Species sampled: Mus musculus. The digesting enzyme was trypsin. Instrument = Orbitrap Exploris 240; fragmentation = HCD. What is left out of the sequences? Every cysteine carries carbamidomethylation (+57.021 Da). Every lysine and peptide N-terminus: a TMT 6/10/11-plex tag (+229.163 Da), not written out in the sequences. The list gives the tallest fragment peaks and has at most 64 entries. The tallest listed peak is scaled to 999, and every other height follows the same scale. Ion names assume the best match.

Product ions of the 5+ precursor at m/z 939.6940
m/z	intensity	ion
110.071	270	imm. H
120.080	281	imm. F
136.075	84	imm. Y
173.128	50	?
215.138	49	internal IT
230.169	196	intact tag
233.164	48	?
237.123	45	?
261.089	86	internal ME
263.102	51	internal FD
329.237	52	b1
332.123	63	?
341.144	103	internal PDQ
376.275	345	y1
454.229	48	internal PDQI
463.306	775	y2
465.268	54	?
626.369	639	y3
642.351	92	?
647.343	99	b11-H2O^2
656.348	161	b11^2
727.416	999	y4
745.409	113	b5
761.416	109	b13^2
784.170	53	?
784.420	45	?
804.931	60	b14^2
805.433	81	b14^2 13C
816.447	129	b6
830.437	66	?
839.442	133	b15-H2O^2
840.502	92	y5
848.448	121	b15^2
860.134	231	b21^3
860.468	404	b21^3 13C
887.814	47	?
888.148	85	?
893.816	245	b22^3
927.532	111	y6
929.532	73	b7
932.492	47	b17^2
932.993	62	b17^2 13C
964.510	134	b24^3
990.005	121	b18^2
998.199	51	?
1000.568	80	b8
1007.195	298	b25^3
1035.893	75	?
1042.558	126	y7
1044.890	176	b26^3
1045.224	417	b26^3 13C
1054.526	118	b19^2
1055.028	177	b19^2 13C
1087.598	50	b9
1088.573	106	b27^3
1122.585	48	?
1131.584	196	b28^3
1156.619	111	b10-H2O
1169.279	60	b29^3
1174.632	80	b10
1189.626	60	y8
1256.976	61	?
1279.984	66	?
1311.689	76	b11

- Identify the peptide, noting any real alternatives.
  VMAVDALASSHPLSSPADEIKTPDQIMELFDSITYSK
Confidence: confident, 99%
Other possibilities: none

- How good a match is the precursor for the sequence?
  By calculation the m/z is 939.6969, which means an error of -3.0 ppm.

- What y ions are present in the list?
  y1, y2, y3, y4, y5, y6, y7 and y8.